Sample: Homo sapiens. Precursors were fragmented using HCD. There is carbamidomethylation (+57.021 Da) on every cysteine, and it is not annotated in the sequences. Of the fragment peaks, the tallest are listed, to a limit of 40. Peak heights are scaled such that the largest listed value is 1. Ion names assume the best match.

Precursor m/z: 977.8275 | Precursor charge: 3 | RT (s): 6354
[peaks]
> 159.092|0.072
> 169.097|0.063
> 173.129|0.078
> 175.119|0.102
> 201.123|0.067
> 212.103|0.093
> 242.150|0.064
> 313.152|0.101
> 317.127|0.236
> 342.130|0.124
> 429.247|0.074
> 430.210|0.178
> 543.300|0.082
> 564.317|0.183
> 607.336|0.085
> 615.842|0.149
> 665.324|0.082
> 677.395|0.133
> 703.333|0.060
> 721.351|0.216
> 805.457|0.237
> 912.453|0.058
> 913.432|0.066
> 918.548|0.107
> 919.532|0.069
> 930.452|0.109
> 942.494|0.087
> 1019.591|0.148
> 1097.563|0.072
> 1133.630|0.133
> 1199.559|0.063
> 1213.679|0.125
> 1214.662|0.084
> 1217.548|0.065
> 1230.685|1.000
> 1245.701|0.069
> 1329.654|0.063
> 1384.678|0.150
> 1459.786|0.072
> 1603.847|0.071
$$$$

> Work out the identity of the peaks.
y1 = 175.119 | y4 = 564.317 | y5 = 677.395 | y6 = 805.457 | y7 = 918.548 | y8 = 1019.591 | y9 = 1133.630 | y10 = 1230.685 | y10++ = 615.842 | b3 = 317.127 | b4 = 430.210 | b5 = 543.300 | b6 = 703.333 | b8 = 930.452 | b12 = 1329.654 | y10-NH3 = 1213.679 | y10-NH3++ = 607.336 | b8-H2O = 912.453 | b8-NH3 = 913.432 | int(PN) = 212.103 | int(QI) = 242.150 | int(PNT) = 313.152

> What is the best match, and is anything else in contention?
- MGQIICNLGDNLGSDLPNTLQIFLER - 0.99

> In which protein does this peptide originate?
Cullin-associated NEDD8-dissociated protein 1 (CAND1, Q86VP6), residues 593 to 618.